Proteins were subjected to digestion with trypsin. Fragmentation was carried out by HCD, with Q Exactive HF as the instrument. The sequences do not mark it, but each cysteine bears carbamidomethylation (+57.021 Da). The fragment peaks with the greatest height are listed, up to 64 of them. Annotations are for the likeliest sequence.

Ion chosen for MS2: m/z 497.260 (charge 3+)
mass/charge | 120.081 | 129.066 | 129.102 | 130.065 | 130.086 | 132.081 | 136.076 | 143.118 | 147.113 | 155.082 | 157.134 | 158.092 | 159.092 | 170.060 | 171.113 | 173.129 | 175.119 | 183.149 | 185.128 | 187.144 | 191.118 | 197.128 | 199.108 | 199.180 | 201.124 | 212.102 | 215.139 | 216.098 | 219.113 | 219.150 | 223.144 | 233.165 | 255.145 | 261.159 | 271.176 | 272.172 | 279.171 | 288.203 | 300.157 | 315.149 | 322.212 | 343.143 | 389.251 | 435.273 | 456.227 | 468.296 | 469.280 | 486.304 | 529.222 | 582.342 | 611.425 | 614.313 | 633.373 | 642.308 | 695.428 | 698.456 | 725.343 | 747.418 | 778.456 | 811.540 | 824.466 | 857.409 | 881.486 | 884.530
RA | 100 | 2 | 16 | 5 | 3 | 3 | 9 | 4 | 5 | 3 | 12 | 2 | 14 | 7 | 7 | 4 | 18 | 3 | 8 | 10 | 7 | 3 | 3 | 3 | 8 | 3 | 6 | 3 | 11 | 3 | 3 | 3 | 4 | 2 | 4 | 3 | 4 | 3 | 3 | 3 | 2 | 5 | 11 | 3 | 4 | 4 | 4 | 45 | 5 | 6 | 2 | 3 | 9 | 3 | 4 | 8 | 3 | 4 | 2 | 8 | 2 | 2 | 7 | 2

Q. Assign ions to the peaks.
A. 175.12: y1; 288.20: y2; 389.25: y3; 486.30: y4; 633.37: y5; 747.42: y6; 529.22: b5; 642.31: b6; 158.09: y1-NH3; 271.18: y2-NH3; 468.30: y4-H2O; 469.28: y4-NH3; 725.34: b7-H2O; 614.31: a6; 155.08: int PG; 171.11: int PT-CO; 187.14: int LT-CO; 197.13: int LT-H2O; 199.11: int PT; 212.10: int PGG; 215.14: int LT; 216.10: int TN; 343.14: int PGGM; 456.23: int PGGML; 120.08: Imm-F; 159.09: Imm-W

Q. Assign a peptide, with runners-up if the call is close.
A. WPGGMLTNFPTIR
How sure: firm

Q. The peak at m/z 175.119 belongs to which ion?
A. The peak at m/z 175.119 comes from y1, that is, the last residue (R), charge 1+.

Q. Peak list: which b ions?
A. b5 and b6.